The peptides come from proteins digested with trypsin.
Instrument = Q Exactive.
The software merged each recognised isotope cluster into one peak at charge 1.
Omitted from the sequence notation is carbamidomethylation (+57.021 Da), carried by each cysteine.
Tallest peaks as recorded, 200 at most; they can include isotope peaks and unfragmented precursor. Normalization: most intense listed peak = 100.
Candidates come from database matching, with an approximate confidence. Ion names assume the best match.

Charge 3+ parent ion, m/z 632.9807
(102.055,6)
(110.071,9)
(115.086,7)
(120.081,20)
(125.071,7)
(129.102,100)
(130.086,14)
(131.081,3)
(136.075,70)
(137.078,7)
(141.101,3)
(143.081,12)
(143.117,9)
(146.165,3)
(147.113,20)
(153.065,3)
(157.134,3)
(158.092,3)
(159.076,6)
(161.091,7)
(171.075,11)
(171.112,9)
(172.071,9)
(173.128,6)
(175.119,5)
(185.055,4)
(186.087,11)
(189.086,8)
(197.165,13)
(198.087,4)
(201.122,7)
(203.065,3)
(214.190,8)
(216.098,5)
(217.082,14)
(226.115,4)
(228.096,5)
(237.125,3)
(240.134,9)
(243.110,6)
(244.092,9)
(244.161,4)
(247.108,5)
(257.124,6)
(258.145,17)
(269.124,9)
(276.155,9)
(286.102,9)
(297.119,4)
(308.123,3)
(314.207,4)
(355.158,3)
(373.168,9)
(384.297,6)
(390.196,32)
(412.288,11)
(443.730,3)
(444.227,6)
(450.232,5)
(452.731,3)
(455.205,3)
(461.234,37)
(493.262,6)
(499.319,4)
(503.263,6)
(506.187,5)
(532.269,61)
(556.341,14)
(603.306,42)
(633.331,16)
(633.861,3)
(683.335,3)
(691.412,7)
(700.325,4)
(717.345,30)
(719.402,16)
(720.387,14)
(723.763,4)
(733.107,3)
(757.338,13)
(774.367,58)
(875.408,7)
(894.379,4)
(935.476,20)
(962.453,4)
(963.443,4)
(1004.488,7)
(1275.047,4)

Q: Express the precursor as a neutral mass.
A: Using (m/z − 1.00728) × 3, the mass is 1895.920 Da.

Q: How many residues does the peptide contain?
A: 19 amino acid residues.

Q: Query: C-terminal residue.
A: K, lysine.

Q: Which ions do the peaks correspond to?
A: 147.113 (y1 +K), 276.155 (y2 +E), 390.196 (y3 +N), 461.234 (y4 +A), 532.269 (y5 +A), 603.306 (y6 +A), 717.345 (y7 +N), 774.367 (y8 +G), 875.408 (y9 +T), 962.453 (y10 +S), 412.288 (b4), 499.319 (b5 +S), 556.341 (b6 +G), 719.402 (b7 +Y), 935.476 (b9 +TD), 683.335 (b14^2+), 129.102 (y1-18), 130.086 (y1-17), 258.145 (y2-18), 373.168 (y3-17), 700.325 (y7-17), 757.338 (y8-17), 141.101 (b3-18^2+), 1004.488 (b10-18), 214.190 (a2), 384.297 (a4), 691.412 (a7), 115.086 (AA-28 internal), 131.081 (TG-28 internal), 143.081 (AA internal), 143.117 (IG-28 internal), 158.092 (NA-28 internal), 159.076 (TG internal), 161.091 (ST-28 internal), 171.075 (ST-18 internal), 171.112 (IG internal), 172.071 (GN internal), 173.128 (IS-28 internal), 185.055 (DS-18 internal), 186.087 (NA internal), 189.086 (ST internal), 201.122 (IS internal), 203.065 (DS internal), 216.098 (NE-28 internal), 217.082 (TD internal), 244.092 (NE internal), 257.124 (NAA internal), 308.123 (SGY internal), 102.055 (imm. E), 136.075 (imm. Y), 137.078 (imm. Y M+1)

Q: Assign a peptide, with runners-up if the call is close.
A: KIGISGYTDSTGNAAANEK (confidence 99%)

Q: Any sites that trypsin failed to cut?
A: Yes, 1: after K1.